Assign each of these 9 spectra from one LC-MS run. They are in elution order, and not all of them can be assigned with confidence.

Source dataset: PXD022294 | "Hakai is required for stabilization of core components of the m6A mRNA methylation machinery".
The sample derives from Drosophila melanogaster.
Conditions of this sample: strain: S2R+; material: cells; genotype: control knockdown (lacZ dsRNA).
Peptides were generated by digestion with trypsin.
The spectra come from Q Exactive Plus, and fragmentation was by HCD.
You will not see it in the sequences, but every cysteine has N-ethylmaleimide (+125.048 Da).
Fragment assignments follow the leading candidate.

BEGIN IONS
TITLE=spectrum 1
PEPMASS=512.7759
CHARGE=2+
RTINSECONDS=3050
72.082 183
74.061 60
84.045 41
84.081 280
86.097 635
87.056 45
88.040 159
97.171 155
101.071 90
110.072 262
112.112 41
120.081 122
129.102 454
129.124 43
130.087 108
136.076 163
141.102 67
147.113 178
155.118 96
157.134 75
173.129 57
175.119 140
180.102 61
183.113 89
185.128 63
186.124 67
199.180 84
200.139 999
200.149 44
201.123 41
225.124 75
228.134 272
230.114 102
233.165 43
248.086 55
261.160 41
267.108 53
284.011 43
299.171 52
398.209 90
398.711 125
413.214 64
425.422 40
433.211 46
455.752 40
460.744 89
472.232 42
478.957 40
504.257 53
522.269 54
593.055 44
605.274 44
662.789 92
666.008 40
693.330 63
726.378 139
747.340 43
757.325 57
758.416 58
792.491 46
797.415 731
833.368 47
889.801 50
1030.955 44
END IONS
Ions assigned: imm E-H2O (84.05) | imm K-NH3 (84.08) | imm L/I (86.10) | a1 (87.06) | imm H (110.07) | y1-H2O (129.10) | y1-NH3 (130.09) | y1 (147.11) | internal-IA-CO (157.13) | internal-IA (185.13) | a2 (200.14) | b2 (228.13) | internal-HE (267.11) | b3 (299.17) | y3 (413.21) | y8²⁺ (455.75) | parent-NH3²⁺ (504.26) | y6 (726.38) | y7 (797.42)
Call: NIAAEIHEK 65%

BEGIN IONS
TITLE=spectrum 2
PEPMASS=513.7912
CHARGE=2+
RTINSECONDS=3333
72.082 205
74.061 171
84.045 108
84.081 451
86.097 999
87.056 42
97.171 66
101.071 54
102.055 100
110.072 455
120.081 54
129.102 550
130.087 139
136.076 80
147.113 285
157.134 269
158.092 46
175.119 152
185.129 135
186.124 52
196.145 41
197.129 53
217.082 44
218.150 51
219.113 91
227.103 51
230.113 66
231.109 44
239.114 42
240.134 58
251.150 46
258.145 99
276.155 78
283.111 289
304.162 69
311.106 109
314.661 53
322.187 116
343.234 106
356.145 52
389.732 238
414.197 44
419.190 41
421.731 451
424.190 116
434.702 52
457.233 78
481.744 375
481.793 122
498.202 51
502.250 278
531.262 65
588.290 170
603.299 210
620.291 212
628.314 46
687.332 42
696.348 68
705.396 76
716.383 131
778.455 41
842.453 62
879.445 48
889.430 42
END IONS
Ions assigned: imm V (72.08) | imm Q-NH3 (84.05) | imm K-NH3 (84.08) | imm L/I (86.10) | imm Q (101.07) | imm H (110.07) | y1-H2O (129.10) | y1-NH3 (130.09) | y1 (147.11) | a2 (157.13) | b2 (185.13) | y2 (218.15) | b3 (322.19) | y7-CH4SO²⁺ (389.73) | y7²⁺ (421.73) | parent-CH4SO²⁺ (481.79) | b6 (696.35) | y6 (705.40) | y7-CH4SO (778.46) | y7 (842.45)
Call: ALHVQM[+15.9949]LAK 65%

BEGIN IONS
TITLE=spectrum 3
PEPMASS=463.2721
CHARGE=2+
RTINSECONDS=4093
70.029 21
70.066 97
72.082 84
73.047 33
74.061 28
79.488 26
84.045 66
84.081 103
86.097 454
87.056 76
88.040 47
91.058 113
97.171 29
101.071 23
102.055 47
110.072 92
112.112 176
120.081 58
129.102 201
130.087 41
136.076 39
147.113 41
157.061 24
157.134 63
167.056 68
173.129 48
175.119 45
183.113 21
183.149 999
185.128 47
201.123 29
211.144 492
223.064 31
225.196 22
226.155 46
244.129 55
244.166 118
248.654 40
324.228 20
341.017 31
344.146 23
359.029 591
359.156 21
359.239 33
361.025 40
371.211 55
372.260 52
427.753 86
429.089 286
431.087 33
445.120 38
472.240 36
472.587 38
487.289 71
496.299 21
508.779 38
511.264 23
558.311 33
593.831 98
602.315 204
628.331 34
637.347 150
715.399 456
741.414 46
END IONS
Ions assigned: none
Call: unassigned

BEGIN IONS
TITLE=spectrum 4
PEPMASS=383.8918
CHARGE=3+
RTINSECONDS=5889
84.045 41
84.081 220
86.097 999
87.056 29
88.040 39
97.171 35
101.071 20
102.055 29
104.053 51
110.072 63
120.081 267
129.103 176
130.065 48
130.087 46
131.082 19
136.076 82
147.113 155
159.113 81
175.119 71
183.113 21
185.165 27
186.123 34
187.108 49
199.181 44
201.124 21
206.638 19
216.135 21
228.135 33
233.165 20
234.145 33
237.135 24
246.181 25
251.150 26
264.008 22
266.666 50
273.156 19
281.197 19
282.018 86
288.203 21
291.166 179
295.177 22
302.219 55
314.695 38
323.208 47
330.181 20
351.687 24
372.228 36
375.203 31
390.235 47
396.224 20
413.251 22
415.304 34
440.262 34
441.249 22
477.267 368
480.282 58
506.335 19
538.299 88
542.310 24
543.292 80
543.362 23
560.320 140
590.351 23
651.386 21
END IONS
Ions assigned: imm K-NH3 (84.08) | imm L/I (86.10) | imm N (87.06) | imm F (120.08) | y1-H2O (129.10) | y1-NH3 (130.09) | y1 (147.11) | internal-IS-H2O (183.11) | b2 (186.12) | y4-NH3²⁺ (187.11) | internal-IS (201.12) | y2-H2O (216.14) | internal-LN (228.14) | y2 (234.15) | y3-H2O (273.16) | b3-H2O (281.20) | y3 (291.17) | y4-H2O (372.23) | internal-LNF (375.20) | y4 (390.24) | b4-NH3 (396.22) | b4 (413.25) | y5 (477.27) | b5-H2O (542.31) | b5-NH3 (543.29) | b5 (560.32) | y6 (590.35)
Call: GKLNFISVGSK 99%
Precursor error: -1.6 ppm
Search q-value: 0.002
Stretches of unproven order: G1-K2, L3-N4

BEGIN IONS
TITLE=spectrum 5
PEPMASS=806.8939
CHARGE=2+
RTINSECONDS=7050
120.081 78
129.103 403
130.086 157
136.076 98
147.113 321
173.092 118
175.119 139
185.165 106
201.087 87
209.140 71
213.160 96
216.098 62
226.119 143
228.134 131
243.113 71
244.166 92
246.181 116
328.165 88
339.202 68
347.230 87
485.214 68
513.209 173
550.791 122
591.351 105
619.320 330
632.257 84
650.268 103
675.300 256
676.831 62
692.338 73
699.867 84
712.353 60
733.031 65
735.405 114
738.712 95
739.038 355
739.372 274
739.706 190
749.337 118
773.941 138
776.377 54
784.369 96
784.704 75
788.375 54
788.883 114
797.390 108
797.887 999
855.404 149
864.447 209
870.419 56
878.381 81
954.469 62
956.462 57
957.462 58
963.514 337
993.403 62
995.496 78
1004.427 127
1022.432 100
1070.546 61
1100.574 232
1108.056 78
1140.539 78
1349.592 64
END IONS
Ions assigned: none
Call: no reliable match

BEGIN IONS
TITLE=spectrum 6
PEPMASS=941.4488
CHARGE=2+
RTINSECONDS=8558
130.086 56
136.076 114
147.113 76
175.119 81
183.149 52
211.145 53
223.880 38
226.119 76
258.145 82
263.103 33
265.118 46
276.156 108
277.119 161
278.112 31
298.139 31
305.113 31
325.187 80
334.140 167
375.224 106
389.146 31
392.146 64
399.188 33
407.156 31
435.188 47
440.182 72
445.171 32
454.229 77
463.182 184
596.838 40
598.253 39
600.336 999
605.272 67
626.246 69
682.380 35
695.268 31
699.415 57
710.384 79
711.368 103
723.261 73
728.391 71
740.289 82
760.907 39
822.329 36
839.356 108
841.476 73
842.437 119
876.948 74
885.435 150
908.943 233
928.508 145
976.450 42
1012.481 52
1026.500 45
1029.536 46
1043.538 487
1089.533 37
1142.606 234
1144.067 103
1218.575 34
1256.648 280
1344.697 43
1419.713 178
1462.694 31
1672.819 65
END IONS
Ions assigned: none
Call: no reliable match

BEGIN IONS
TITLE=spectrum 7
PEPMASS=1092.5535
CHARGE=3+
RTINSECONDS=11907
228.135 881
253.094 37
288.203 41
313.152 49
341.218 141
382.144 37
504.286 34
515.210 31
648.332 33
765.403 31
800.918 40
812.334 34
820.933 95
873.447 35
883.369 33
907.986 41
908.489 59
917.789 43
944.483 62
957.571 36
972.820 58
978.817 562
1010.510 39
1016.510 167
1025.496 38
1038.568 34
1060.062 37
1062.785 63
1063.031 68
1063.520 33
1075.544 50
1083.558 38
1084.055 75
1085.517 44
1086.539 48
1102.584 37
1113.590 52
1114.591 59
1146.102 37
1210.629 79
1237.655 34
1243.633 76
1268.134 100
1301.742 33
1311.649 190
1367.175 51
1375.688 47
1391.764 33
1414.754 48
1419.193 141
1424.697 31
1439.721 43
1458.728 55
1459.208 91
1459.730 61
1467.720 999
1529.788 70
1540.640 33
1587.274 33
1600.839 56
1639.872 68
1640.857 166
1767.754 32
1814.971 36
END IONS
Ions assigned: none
Call: unassigned

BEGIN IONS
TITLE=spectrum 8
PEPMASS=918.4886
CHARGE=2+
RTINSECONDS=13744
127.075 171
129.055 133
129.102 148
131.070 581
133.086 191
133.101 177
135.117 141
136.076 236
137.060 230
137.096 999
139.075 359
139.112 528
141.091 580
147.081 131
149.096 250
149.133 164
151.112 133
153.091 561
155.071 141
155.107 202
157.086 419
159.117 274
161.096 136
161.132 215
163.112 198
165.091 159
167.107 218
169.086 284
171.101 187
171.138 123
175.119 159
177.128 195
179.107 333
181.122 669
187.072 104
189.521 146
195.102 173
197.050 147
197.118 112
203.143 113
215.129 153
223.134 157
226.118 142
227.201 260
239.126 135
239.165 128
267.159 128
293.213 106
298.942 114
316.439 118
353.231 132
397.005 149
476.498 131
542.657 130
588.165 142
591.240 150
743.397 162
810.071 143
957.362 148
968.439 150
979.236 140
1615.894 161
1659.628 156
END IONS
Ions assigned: none
Call: unassigned

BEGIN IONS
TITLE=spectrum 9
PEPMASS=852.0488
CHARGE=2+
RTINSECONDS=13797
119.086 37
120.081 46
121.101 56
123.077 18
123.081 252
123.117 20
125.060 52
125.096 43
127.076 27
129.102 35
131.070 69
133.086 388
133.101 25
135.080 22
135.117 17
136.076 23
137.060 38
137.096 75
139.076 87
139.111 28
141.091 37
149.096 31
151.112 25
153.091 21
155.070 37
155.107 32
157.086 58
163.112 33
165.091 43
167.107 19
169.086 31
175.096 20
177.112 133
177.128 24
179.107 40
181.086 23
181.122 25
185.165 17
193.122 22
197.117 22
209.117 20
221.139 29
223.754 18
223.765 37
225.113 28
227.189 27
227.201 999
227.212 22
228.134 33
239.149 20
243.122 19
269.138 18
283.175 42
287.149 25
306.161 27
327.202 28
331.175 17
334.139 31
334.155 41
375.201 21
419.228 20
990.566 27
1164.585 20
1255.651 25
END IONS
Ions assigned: none
Call: unassigned